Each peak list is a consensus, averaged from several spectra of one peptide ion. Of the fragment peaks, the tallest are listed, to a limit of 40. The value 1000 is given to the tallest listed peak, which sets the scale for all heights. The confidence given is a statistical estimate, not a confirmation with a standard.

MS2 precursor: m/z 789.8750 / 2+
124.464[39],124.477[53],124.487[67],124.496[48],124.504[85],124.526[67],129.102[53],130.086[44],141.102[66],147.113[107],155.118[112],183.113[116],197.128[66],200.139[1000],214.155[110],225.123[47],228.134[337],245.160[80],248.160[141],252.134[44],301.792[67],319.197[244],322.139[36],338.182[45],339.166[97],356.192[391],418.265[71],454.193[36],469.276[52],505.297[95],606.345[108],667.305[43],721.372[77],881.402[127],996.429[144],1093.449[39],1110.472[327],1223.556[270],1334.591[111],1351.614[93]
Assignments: 147.113 [y1], 248.160 [y2], 319.197 [y3], 418.265 [y4], 505.297 [y5], 606.345 [y6], 721.372 [y7], 881.402 [y8], 996.429 [y9], 1110.472 [y10], 1223.556 [y11], 1351.614 [y12], 228.134 [b2], 356.192 [b3], 469.276 [b4], 129.102 [y1-H2O], 130.086 [y1-NH3], 1093.449 [y10-NH3], 1334.591 [y12-NH3], 667.305 [y12-H2O 2+], 338.182 [b3-H2O], 339.166 [b3-NH3], 200.139 [a2]
Match: NIQLNDC(cam)DTSVATK (firm, 99%)
Mods: carbamidomethylation on C7 | Calculated monoisotopic mass: 1577.7355 Da | Explained intensity: 78% | Order taken from the database: N1-I2

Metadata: Species of origin: Escherichia coli. Peptide fragmentation: HCD.